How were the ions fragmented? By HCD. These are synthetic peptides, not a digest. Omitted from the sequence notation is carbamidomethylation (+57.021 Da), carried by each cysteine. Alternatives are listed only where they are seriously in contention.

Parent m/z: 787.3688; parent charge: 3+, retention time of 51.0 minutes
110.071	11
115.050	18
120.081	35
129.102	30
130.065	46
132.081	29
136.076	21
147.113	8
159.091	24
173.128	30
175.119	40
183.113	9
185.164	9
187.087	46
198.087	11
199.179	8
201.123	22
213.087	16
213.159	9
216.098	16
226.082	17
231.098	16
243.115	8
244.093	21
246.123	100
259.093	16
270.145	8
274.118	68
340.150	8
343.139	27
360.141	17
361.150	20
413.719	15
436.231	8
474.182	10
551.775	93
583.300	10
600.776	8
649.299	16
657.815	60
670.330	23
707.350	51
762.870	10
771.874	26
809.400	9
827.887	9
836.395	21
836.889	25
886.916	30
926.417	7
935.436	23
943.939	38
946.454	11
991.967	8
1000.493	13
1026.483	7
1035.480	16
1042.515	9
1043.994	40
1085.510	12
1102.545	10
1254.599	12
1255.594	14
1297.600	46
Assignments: y1 (175.12), y3 (436.23), y4 (583.30), y5 (670.33), y6^2+ (413.72), y8 (1102.55), y8^2+ (551.78), y10^2+ (657.82), y11^2+ (707.35), y12^2+ (771.87), y13^2+ (836.40), y14^2+ (886.92), y15^2+ (943.94), y17^2+ (1043.99), b2 (274.12), b3 (361.15), y6-NH3 (809.40), y8-NH3 (1085.51), y9-NH3^2+ (600.78), y10-NH3 (1297.60), y10-NH3^2+ (649.30), y12-H2O^2+ (762.87), y13-NH3^2+ (827.89), y16-NH3^2+ (991.97), y17-NH3^2+ (1035.48), b3-H2O (343.14), b14-H2O^2+ (836.89), a2 (246.12), int. SL-CO (173.13), int. SL-H2O (183.11), int. NT-H2O (198.09), int. SL (201.12), int. PD (213.09), int. NT (216.10), int. TE (231.10), int. EE (259.09), int. TEE (360.14), int. NTEE (474.18), imm F (120.08), imm W (159.09)
Assignment: SWSLNTEEVPDFERSFFNR
Confidence: 0.99
PTMs: none
Monoisotopic mass: 2359.0869 Da
Precursor error: -1.0 ppm
Matched intensity: 73%
Bonds covered: 14 of 18
Precursor neutral mass: 2359.085 Da